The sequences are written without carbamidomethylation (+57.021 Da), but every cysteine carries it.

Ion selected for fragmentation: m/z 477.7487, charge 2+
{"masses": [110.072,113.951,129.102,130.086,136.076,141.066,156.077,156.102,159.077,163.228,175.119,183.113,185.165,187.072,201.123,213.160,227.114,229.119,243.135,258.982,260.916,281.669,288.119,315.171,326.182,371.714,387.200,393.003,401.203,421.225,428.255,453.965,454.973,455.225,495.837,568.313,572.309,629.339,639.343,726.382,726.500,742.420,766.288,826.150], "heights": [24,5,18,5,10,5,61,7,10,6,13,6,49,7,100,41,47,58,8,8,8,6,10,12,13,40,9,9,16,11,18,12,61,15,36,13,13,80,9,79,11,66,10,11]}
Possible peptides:
1) VESALEVAH, probability 0.99
PTMs: none
Calculated mass: 953.4818 Da
Precursor error: +1.1 ppm
Matched intensity: 42%
Backbone bonds with an ion: 7 of 8
Interpreted peaks: immonium H 110.07 | y(1) 156.08 | a(2) 201.12 | y(2) 227.11 | b(2) 229.12 | int ESA 288.12 | y(3) 326.18 | int ESAL 401.20 | y(4) 455.23 | y(5) 568.31 | y(6) 639.34 | y(7) 726.38

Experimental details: organism=Homo sapiens. Fragmentation: HCD.